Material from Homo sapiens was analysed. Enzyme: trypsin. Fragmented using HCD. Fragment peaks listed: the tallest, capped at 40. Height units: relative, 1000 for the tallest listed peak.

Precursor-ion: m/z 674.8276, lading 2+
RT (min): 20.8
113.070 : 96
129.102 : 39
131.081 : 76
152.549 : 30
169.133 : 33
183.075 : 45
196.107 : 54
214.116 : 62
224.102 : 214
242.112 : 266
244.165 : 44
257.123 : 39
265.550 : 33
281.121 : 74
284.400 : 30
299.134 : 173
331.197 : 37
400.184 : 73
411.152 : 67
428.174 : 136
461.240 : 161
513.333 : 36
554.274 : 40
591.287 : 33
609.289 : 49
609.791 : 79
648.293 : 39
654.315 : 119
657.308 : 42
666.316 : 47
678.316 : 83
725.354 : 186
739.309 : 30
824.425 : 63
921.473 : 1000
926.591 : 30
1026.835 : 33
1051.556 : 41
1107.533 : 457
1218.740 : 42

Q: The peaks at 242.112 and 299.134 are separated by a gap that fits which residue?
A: Observed difference: 57.022. Matching residue: glycine (G). Residue mass: 57.021.

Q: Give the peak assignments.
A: y(1)-H2O at 129.102, a(2) at 214.116, b(2)-H2O at 224.102, b(2) at 242.112, y(2) at 244.165, b(3)-H2O at 281.121, b(3) at 299.134, y(3) at 331.197, b(4)-NH3 at 411.152, b(4) at 428.174, y(9)++ at 461.240, y(11)++ at 554.274, int PVAGHE at 591.287, y(12)-H2O++ at 609.289, y(12)-NH3++ at 609.791, y(6) at 654.315, p-NH3++ at 666.316, y(7) at 725.354, y(8) at 824.425, y(9) at 921.473, y(11) at 1107.533

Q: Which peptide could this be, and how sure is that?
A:
1. [+42.0106]-AQGEPVAGHESPK, almost certain

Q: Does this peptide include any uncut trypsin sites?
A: None.